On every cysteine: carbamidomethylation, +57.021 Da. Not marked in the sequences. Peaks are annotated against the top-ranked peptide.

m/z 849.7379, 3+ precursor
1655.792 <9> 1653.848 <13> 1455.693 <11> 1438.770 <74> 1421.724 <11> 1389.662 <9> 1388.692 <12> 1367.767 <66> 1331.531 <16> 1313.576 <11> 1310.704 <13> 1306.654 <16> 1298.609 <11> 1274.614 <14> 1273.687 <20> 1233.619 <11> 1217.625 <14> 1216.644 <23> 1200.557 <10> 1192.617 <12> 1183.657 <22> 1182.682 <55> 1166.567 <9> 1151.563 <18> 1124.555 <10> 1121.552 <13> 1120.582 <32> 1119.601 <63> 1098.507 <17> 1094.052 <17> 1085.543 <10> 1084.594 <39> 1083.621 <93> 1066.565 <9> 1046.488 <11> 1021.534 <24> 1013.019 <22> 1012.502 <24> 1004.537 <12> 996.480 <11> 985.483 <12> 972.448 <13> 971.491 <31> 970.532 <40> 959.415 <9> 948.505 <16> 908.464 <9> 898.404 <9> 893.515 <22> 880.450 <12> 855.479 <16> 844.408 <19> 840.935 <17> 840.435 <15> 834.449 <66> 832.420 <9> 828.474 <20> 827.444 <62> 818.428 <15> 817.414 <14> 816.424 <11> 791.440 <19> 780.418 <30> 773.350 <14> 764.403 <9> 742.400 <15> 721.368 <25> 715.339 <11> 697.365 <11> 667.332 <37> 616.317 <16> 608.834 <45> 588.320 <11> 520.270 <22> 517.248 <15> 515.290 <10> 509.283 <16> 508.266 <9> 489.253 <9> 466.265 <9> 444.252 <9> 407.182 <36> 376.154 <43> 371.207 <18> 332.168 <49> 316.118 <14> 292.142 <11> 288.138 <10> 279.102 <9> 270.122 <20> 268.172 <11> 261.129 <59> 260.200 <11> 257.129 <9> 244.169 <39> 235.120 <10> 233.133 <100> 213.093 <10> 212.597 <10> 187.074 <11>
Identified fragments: 270.122 is y3; 407.182 is y4; 520.270 is y5; 667.332 is y6; 780.418 is y7; 893.515 is y8; 1119.601 is y10; 1216.644 is y11; 608.834 is y11++; 1273.687 is y12; 1388.692 is y13; 715.339 is b7; 959.415 is b9; 1331.531 is b13; 1004.537 is y9-H2O
Peptide: IGEEQSAEDAEDGPPELLFIHGGH
Probability: 0.90
Calculated mass: 2546.1561 Da
Share of listed intensity explained: 18%
Backbone bonds with an ion: 12 of 23
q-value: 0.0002
Protein match: Histone-binding protein RBBP7 (RBBP7, Q16576)
Location: 349-372
Taxon: Homo sapiens
Order not fixed by the main ion series: I1-A7, E8-D9, A10-E11, P15-E16, G22-H24

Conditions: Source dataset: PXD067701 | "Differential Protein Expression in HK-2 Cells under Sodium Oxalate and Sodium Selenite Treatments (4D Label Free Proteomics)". The sample was obtained from Homo sapiens. Recorded for this sample: strain: HK-2; material: cells. Digestion protease: trypsin. Instrument: Q Exactive, HCD.